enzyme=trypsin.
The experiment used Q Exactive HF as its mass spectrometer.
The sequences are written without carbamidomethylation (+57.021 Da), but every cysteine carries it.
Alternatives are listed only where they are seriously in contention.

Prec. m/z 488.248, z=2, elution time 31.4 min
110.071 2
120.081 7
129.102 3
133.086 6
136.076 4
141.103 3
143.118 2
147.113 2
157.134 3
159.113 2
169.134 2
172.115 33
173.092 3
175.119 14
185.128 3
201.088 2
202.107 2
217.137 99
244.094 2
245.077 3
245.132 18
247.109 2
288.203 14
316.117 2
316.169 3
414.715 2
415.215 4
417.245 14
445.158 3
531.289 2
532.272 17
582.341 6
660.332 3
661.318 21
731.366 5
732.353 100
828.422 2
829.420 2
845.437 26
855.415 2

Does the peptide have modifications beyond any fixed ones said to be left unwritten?
Negative.

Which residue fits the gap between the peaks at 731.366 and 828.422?
Here the gap is 97.056, a match for proline (P) with its residue mass of 97.053.

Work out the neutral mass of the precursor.
Take the m/z, subtract 1.00728, multiply what remains by 2, and you get 974.481 Da.

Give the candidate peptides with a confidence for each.
FPAELENR (99%)

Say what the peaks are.
mz,ion
120.08,imm(F)
175.12,y1
217.14,a2
245.13,b2
316.17,b3
414.72,y7++
531.29,y4
660.33,y5
731.37,y6
828.42,y7

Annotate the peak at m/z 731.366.
Peak m/z 731.366 -> y6: the last 6 residues (AELENR), charge 1+.

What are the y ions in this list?
y1, y4, y5, y6 and y7.